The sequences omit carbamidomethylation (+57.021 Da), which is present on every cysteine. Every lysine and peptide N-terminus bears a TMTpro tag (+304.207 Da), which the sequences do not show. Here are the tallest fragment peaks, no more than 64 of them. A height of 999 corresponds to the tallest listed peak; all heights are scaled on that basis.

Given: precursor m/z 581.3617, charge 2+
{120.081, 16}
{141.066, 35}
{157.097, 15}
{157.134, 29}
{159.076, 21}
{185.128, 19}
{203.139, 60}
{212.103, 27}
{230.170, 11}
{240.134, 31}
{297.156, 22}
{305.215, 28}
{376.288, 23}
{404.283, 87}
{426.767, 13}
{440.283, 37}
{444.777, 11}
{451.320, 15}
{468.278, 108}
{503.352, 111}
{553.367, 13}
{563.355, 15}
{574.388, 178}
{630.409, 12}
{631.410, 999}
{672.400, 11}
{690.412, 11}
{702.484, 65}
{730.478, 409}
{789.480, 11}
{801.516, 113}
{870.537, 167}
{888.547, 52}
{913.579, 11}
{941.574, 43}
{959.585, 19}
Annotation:
141.07,internal-AS-H2O
157.10,internal-GV
159.08,internal-AS
185.13,y2-H2O
203.14,y2
305.22,whole tag
376.29,a1
404.28,b1
503.35,b2
574.39,b3
631.41,b4
702.48,a5
730.48,b5
801.52,b6
870.54,b7-H2O
888.55,b7
941.57,b8-H2O
959.59,b8
Ranking:
1. VVAGVASALA 0.99
Elemental formula: C46[13C]7H93N11[15N]2O15; Theoretical neutral mass: 1160.7090 Da; Error: -0.1 ppm; Bonds covered: 8 of 9; Measured neutral mass: 1160.709 Da; Termini: one end was not made by the enzyme; Order not fixed by the main ion series: L9-A10

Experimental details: In terms of species, the sample is from Rattus norvegicus. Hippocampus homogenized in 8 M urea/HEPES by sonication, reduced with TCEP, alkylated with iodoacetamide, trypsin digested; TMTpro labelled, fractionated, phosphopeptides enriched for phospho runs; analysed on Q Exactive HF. Recorded for this sample: material: hippocampus; time: aged (70 weeks old at start); tmt mix: ethanol gavage and water gavage rats; fraction: 9. Protease for the digest: trypsin. MS instrument: Q Exactive HF.